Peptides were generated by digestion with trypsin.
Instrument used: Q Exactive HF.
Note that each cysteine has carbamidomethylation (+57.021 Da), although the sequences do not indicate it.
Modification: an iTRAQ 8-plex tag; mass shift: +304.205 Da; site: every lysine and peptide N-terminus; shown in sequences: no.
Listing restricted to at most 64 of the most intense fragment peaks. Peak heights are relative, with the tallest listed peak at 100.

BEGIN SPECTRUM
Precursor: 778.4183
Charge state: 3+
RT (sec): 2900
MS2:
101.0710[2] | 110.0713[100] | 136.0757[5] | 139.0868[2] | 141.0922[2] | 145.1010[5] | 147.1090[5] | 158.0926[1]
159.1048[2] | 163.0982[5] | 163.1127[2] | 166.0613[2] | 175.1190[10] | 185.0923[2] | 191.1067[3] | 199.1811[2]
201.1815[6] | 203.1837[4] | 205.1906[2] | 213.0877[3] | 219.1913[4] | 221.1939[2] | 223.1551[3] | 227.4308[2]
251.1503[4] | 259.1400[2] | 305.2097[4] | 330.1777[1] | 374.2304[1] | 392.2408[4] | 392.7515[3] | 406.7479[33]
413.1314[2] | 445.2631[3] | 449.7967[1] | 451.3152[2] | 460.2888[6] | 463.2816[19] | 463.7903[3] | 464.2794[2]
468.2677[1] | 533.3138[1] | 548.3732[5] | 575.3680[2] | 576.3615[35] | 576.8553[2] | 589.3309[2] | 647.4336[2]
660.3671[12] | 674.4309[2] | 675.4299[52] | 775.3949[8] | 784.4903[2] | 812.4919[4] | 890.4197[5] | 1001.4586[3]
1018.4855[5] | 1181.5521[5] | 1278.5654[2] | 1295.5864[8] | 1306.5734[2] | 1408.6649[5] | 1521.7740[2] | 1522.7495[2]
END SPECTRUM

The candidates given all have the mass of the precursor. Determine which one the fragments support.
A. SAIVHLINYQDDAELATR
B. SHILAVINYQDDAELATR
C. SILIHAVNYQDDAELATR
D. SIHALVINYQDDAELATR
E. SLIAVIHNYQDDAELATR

A fits best. In terms of matched b and y ions, the counts are 18 for A, 12 for B, 11 for C, 12 for D and 11 for E.

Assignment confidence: 99%
Interpreted peaks:
ion	m/z
immonium H	110.0713
b4	675.4299
b3	576.3615
b5++	406.7479
b2	463.2816
y6	660.3671
y1	175.1190
y11	1295.5864
y7	775.3949
y4	460.2888
immonium Y	136.0757
y9	1018.4855
a3	548.3732
y10	1181.5521
y8	890.4197
y12	1408.6649
b1	392.2408
HL internal	251.1503
b5	812.4919
tag ion	305.2097
y9-NH3	1001.4586
HL-CO internal	223.1551
y11-NH3	1278.5654
y5	589.3309
immonium Q	101.0710
y2-NH3	259.1400
b8++	576.8553
y13	1521.7740
y3-NH3	330.1777
y1-NH3	158.0926